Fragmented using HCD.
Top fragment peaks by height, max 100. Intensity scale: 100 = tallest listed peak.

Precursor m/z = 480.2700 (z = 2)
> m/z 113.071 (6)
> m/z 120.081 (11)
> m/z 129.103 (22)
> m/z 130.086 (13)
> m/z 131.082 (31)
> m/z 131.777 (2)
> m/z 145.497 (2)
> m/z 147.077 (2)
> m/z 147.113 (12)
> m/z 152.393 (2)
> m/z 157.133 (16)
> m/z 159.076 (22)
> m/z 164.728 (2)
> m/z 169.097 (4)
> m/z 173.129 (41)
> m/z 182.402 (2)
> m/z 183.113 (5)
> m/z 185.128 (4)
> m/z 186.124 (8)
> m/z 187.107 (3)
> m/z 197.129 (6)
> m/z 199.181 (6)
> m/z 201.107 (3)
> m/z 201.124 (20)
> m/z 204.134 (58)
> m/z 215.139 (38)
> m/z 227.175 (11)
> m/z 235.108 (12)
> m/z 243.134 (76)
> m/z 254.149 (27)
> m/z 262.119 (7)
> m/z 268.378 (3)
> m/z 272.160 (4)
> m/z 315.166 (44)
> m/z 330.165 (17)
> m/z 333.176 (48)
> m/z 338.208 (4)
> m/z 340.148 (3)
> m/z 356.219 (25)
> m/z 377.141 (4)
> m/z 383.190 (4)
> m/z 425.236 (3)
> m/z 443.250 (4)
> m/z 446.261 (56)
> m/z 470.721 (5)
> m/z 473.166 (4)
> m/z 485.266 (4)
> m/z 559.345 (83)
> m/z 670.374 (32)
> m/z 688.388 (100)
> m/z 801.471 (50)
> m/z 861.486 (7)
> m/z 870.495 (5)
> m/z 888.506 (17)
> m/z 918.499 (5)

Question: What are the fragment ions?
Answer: 129.103 is y(1)-H2O; 130.086 is y(1)-NH3; 131.082 is a(2); 147.113 is y(1); 159.076 is b(2); 173.129 is SL-CO internal; 183.113 is SL-H2O internal; 186.124 is y(2)-H2O; 187.107 is y(2)-NH3; 199.181 is LL-CO internal; 201.124 is SL internal; 204.134 is y(2); 215.139 is LE-CO internal; 227.175 is LL internal; 243.134 is LE internal; 254.149 is b(3)-H2O; 272.160 is b(3); 315.166 is y(3)-H2O; 330.165 is SLE internal; 333.176 is y(3); 338.208 is LEL-H2O internal; 356.219 is LEL internal; 383.190 is b(4)-H2O; 443.250 is SLEL internal; 446.261 is y(4); 559.345 is y(5); 670.374 is y(6)-H2O; 688.388 is y(6); 801.471 is y(7); 870.495 is y(8)-H2O; 888.506 is y(8)

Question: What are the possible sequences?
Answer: ASLELLEGK
Estimated confidence: 0.90

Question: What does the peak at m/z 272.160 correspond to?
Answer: The peak at m/z 272.160 belongs to b(3), i.e. the first 3 residues (ASL), charge 1+.

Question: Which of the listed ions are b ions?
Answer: b2 and b3.

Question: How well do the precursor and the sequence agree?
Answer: The m/z calculates to 480.2740, so the error is -8.4 ppm.